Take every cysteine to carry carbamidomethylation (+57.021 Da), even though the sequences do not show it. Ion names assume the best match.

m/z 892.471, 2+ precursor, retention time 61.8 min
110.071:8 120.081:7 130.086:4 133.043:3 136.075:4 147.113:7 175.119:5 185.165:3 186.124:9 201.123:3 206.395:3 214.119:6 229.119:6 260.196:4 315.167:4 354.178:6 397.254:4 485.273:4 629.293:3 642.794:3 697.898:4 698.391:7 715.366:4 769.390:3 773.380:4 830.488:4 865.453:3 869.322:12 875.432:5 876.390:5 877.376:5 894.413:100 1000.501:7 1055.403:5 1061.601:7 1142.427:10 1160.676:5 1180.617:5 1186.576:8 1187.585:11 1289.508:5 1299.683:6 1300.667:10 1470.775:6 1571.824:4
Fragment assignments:
147.113  y_1 +K
260.196  y_2 +L
397.254  y_3 +H
773.380  y_7
1000.501  y_9 +NL
1186.576  y_10 +W
1299.683  y_11 +L
214.119  b_2 +NV
315.167  b_3 +T
485.273  b_5 +GI
130.086  y_1-NH3
354.178  b_4-H2O
186.124  a_2
110.071  imm(H)
1187.585  y_10 iso1
Candidates:
1) NVTGILWNLSSSDHLK 99%
Modified residues: none; Calculated mass: 1782.9264 Da; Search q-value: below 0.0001; Protein match: Plakophilin-3 (PKP3, Q9Y446); Location: 422-437; Taxon: Homo sapiens; Residues whose order the peaks leave open: N1-V2, G4-I5, N8-L9, S10-D13

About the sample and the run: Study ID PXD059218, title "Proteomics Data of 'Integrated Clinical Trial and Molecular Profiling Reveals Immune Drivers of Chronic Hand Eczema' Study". The sample originates from Homo sapiens. 4-mm lesional hand skin biopsies (or serum); trypsin digestion; label-free shotgun LC-MS/MS on an Orbitrap Exploris 480. Recorded for this sample: material: skin. Peptides were produced with trypsin as the protease. Instrument: Orbitrap Exploris 480, HCD.